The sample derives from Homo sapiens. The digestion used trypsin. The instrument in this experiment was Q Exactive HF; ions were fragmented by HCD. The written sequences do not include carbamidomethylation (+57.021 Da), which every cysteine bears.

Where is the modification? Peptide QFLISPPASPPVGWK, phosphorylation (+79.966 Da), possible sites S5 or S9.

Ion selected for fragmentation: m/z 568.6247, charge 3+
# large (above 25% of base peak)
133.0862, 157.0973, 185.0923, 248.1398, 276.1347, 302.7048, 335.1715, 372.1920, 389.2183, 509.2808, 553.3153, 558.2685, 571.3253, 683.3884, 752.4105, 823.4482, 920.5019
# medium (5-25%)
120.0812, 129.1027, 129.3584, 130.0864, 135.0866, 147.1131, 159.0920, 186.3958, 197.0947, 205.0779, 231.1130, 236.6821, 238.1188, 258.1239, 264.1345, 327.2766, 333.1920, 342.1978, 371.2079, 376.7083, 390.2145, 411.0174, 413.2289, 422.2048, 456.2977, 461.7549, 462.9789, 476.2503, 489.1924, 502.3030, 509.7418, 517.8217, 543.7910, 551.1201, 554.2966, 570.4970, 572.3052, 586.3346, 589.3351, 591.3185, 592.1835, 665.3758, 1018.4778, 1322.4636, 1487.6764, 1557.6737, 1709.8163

Localization to S9 is in line with y_10^2+ at 558.2685, b_5 at 589.3351 and y_9 at 1018.4778; localization to S5 is not. The modified site is S9, giving QFLISPPAS(ph)PPVGWK.

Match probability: 99%
Fragment ions:
  147.1131 y_1
  333.1920 y_2
  390.2145 y_3
  586.3346 y_5
  683.3884 y_6
  342.1978 y_6^2+
  1018.4778 y_9
  509.7418 y_9^2+
  558.2685 y_10^2+
  276.1347 b_2
  389.2183 b_3
  502.3030 b_4
  589.3351 b_5
  129.1027 y_1-H2O
  130.0864 y_1-NH3
  752.4105 y_7-H3PO4
  376.7083 y_7-H3PO4^2+
  823.4482 y_8-H3PO4
  920.5019 y_9-H3PO4
  509.2808 y_10-H3PO4^2+
  258.1239 b_2-H2O
  371.2079 b_3-H2O
  372.1920 b_3-NH3
  571.3253 b_5-H2O
  572.3052 b_5-NH3
  248.1398 a_2
  157.0973 int(VG)
  185.0923 int(SP)
  120.0812 imm F
  159.0920 imm W